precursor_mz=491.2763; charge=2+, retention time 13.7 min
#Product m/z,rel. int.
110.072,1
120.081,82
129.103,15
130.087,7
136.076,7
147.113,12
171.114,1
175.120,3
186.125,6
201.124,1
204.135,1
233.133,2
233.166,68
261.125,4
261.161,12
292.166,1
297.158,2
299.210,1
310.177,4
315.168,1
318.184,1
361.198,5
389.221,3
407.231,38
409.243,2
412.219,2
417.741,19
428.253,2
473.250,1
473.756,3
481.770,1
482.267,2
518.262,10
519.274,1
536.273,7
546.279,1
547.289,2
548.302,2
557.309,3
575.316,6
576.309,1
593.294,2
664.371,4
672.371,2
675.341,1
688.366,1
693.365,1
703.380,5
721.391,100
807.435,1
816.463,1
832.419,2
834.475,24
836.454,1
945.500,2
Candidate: FLGKEPYK (very high, 99%)
Mods: none | Formula: C48H72N10O12 | Monoisotopic mass: 980.5331 Da | Intensity explained: 93% | Source protein: Chaperone protein DnaK (dnaK, A0A1M6AB49) | Location: 327-334 | Measured neutral mass: 980.538 Da
Assigned peaks: y6+ (721.391) | imm(F) (120.081) | a2+ (233.166) | y3+ (407.231) | y7+ (834.475) | y7++ (417.741) | y1-H2O+ (129.103) | y1+ (147.113) | b2+ (261.161) | y4-H2O+ (518.262) | y4+ (536.273) | imm(Y) (136.076) | y1-NH3+ (130.087) | b5+ (575.316) | internal-GK (186.125) | y6-H2O+ (703.380) | y6++ (361.198) | internal-PY (261.125) | y5+ (664.371) | y2+ (310.177) | y3-H2O+ (389.221) | b5-H2O+ (557.309) | internal-GKE-H2O (297.158) | internal-LGKE (428.253) | prec-H2O++ (482.267) | internal-GKEP (412.219) | b6+ (672.371) | internal-GKE (315.168) | y7-H2O+ (816.463) | internal-LG (171.114) | y2-H2O+ (292.166) | b3+ (318.184) | internal-LGK (299.210)

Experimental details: organism=Desulfofundulus sp. TPOSR. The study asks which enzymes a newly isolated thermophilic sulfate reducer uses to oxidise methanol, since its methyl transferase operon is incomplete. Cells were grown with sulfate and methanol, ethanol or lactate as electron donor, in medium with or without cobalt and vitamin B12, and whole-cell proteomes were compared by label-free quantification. Conditions of this sample: strain: TPOSR (DSM 110707); genome: GCF_011393055.1; material: cells; treatment: lactate (20 mM) as electron donor; time: mid-exponential phase. Enzyme: trypsin. Setup: Orbitrap Exploris 480, HCD.